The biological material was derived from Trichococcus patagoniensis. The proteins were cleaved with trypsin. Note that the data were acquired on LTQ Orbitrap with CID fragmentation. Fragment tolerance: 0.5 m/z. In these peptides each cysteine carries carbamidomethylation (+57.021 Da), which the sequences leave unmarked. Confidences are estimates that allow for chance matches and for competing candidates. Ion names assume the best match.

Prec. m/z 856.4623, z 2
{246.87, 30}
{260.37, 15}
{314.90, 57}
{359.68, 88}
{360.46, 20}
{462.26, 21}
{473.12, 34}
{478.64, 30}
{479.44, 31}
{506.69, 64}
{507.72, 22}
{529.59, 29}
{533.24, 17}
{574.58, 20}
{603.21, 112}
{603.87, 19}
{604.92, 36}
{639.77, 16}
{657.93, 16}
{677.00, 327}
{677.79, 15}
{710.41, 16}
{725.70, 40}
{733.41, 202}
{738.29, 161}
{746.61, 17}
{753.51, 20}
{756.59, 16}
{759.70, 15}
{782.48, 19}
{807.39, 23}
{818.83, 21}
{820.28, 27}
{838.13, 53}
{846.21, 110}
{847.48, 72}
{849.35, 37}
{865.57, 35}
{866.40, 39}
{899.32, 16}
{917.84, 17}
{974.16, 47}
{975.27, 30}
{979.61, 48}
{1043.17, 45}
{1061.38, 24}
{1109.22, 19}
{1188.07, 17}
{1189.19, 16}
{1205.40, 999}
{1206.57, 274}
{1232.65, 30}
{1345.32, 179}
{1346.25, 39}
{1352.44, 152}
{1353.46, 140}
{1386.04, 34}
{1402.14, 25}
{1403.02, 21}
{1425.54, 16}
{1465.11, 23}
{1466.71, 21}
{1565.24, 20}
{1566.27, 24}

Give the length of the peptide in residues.
Its length is 15 residues.

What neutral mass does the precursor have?
M = (m/z − 1.00728) × 2 = 1710.910 Da.

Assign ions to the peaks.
{"y7": 738.29, "y8": 866.40, "y11": 1205.40, "y11++": 603.21, "y12": 1352.44, "y12++": 677.00, "b2": 246.87, "b7": 846.21, "b8": 974.16, "b9": 1061.38, "b11": 1232.65, "b12": 1345.32, "y8-NH3": 849.35, "y13++ or b6": 733.41, "p-H2O++": 847.48, "b8 isotope": 975.27, "y11 isotope": 1206.57, "b12 isotope": 1346.25, "y12 isotope": 1353.46}

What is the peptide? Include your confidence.
VFIFPEIQSGNIGYK (confidence 99%)

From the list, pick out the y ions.
y7, y8, y11 and y12.

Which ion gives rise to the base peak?
It is y11 at m/z 1205.40: the last 11 residues (PEIQSGNIGYK), charge 1+.

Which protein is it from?
Phosphate acetyltransferase (C8U37_12332, A0A2T5IBR3), residues 299 to 313.